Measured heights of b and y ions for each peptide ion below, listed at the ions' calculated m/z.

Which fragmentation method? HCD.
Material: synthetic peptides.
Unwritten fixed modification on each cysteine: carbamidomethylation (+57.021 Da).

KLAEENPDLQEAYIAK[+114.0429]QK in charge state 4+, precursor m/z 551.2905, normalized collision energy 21
• 759.402 <100> (y12^2)
• 506.603 <82> (y12^3)
• 588.346 <75> (y4)
• 685.352 <73> (b6)
• 653.362 <66> (y10^2)
• 571.309 <41> (b5)
• 701.430 <31> (y5)
• 517.309 <28> (y3)
• 532.790 <26> (y8^2)
• 596.820 <26> (y9^2)
• 897.431 <22> (b8)
• 864.494 <20> (y6)
• 351.219 <19> (y5^2)
• 710.875 <18> (y11^2)
• 544.618 <17> (y13^3)
• 343.179 <16> (b6^2)
• 442.266 <16> (b4)
• 449.219 <13> (b8^2)
• 634.312 <13> (b11^2)
• 669.830 <11> (b12^2)
• 275.171 <10> (y2)
• 432.751 <10> (y6^2)
• 751.362 <10> (b13^2)
• 294.677 <9> (y4^2)
• 147.113 <8> (y1)
• 1010.515 <8> (b9)
• 242.186 <5> (b2)
• 313.223 <5> (b3)

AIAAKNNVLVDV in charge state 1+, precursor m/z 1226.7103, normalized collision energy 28
• 994.604 <100> (b10)
• 782.452 <96> (b8)
• 895.536 <59> (b9)
• 569.341 <55> (b6)
• 1109.631 <50> (b11)
• 683.383 <35> (b7)
• 327.203 <31> (b4)
• 256.166 <24> (b3)
• 900.515 <17> (y8)
• 455.298 <16> (b5)
• 971.552 <14> (y9)
• 1042.589 <13> (y10)
• 185.128 <5> (b2)

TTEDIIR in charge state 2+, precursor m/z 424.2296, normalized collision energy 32
• 645.357 <100> (y5)
• 516.314 <58> (y4)
• 401.287 <41> (y3)
• 746.404 <28> (y6)
• 203.103 <26> (b2)
• 175.119 <17> (y1)
• 288.203 <14> (y2)
• 447.172 <1> (b4)

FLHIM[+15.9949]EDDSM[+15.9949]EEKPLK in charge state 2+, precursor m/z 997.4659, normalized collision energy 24
• 867.390 <100> (y14^2)
• 357.250 <68> (y3)
• 398.219 <50> (b3)
• 1637.682 <27> (b13)
• 511.303 <25> (b4)
• 1483.629 <25> (y12)
• 924.413 <24> (b15^2)
• 485.345 <21> (y4)
• 1017.435 <18> (b8)
• 977.497 <17> (y8)
• 1509.587 <16> (b12)
• 1596.713 <15> (y13)
• 1092.524 <14> (y9)
• 1207.551 <13> (y10)
• 658.338 <11> (b5)
• 902.408 <10> (b7)
• 614.387 <8> (y5)
• 787.381 <8> (b6)
• 798.860 <8> (y13^2)
• 923.932 <7> (y15^2)
• 1380.545 <4> (b11)
• 147.113 <3> (y1)

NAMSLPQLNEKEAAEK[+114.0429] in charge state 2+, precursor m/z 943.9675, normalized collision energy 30
• 1370.691 <100> (y11)
• 685.849 <50> (y11^2)
• 404.160 <19> (b4)
• 317.128 <16> (b3)
• 186.087 <11> (b2)
• 1032.496 <11> (y8)
• 742.391 <10> (y12^2)
• 1145.580 <10> (y9)
• 517.244 <6> (b5)
• 789.410 <6> (y6)
• 851.427 <6> (y14^2)
• 1570.807 <6> (y13)
• 1483.775 <5> (y12)
• 1273.638 <4> (y10)
• 886.946 <3> (y15^2)
• 918.453 <3> (y7)

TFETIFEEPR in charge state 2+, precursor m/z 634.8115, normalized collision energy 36
• 272.172 <100> (y2)
• 677.325 <86> (y5)
• 1020.500 <75> (y8)
• 249.123 <66> (b2)
• 891.457 <64> (y7)
• 790.409 <33> (y6)
• 530.257 <21> (y4)
• 401.214 <19> (y3)
• 378.166 <16> (b3)
• 175.119 <14> (y1)
• 479.214 <6> (b4)
• 1167.568 <3> (y9)
• 446.232 <2> (y7^2)
• 592.298 <2> (b5)
• 339.166 <1> (y5^2)

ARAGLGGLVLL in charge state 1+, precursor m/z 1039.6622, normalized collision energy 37
• 228.146 <100> (b2)
• 469.288 <100> (b5)
• 795.484 <100> (b9)
• 908.568 <100> (b10)
• 696.415 <56> (b8)
• 245.186 <44> (y2)
• 526.310 <44> (b6)
• 583.331 <44> (b7)
• 968.625 <33> (y10)

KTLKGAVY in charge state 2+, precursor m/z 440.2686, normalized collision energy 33
• 182.081 <100> (y1)
• 698.456 <33> (b7)
• 599.388 <24> (b6)
• 751.435 <24> (y7)
• 537.303 <16> (y5)
• 650.387 <16> (y6)
• 281.150 <13> (y2)
• 343.234 <7> (b3)
• 349.732 <7> (b7^2)
• 230.150 <4> (b2)
• 528.350 <4> (b5)
• 300.197 <2> (b6^2)

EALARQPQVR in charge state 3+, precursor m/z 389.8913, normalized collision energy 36
• 427.751 <100> (y7^2)
• 499.299 <74> (y4)
• 175.119 <57> (y1)
• 484.293 <45> (y8^2)
• 392.233 <23> (y6^2)
• 402.246 <21> (y3)
• 274.187 <20> (y2)
• 383.714 <18> (b7^2)
• 627.357 <18> (y5)
• 519.812 <10> (y9^2)
• 250.153 <8> (y4^2)
• 201.087 <5> (b2)
• 669.368 <1> (b6)

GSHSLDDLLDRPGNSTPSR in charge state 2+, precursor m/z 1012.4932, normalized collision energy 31
• 714.365 <100> (y13^2)
• 656.852 <78> (y12^2)
• 815.401 <56> (y8)
• 971.502 <56> (y9)
• 1053.485 <56> (b10)
• 712.290 <33> (b7)
• 175.119 <22> (y1)
• 282.120 <22> (b3)
• 359.204 <22> (y3)
• 369.152 <22> (b4)
• 486.254 <22> (y9^2)
• 597.263 <22> (b6)
• 825.374 <22> (b8)
• 938.458 <22> (b9)
• 1209.586 <22> (b11)
• 940.466 <11> (y17^2)

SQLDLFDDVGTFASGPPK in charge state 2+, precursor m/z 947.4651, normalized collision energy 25
• 216.098 <100> (b2)
• 861.446 <100> (y9)
• 1337.637 <92> (y13)
• 1190.569 <86> (y12)
• 1338.621 <70> (b12)
• 444.209 <57> (b4)
• 1191.553 <57> (b11)
• 557.293 <41> (b5)
• 329.182 <31> (b3)
• 1565.748 <30> (y15)
• 1075.542 <29> (y11)
• 485.272 <28> (y5)
• 341.218 <27> (y3)
• 398.240 <26> (y4)
• 704.361 <26> (b6)
• 960.515 <26> (y10)
• 556.309 <23> (y6)
• 1450.721 <21> (y14)
• 703.377 <20> (y7)
• 1033.484 <18> (b9)
• 804.425 <15> (y8)
• 839.920 <12> (y16^2)
• 1678.832 <12> (y16)
• 934.415 <11> (b8)
• 819.388 <9> (b7)
• 244.166 <5> (y2)
• 669.322 <3> (y13^2)
• 1090.505 <3> (b10)
• 1409.658 <3> (b13)
• 725.864 <2> (y14^2)
• 903.949 <2> (y17^2)
• 1553.712 <2> (b15)
• 431.227 <1> (y9^2)
• 783.378 <1> (y15^2)
• 1496.690 <1> (b14)

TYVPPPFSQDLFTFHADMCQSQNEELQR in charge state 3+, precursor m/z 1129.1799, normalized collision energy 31
• 265.118 <100> (b2)
• 1003.480 <29> (y8)
• 1291.570 <25> (y10)
• 1131.539 <18> (y9)
• 1537.637 <18> (y12)
• 1292.563 <17> (y21^2)
• 1608.674 <17> (y13)
• 175.119 <16> (y1)
• 788.390 <16> (y6)
• 1422.610 <16> (y11)
• 873.370 <14> (y14^2)
• 545.304 <13> (y4)
• 1414.624 <13> (y23^2)
• 1463.150 <13> (y24^2)
• 1511.677 <12> (y25^2)
• 916.448 <11> (y7)
• 1128.000 <11> (b19^2)
• 303.178 <10> (y2)
• 364.187 <10> (b3)
• 416.262 <9> (y3)
• 1132.531 <8> (b10)
• 997.428 <6> (y16^2)
• 1127.504 <6> (y18^2)
• 674.347 <4> (y5)
• 946.904 <3> (y15^2)
• 461.239 <2> (b4)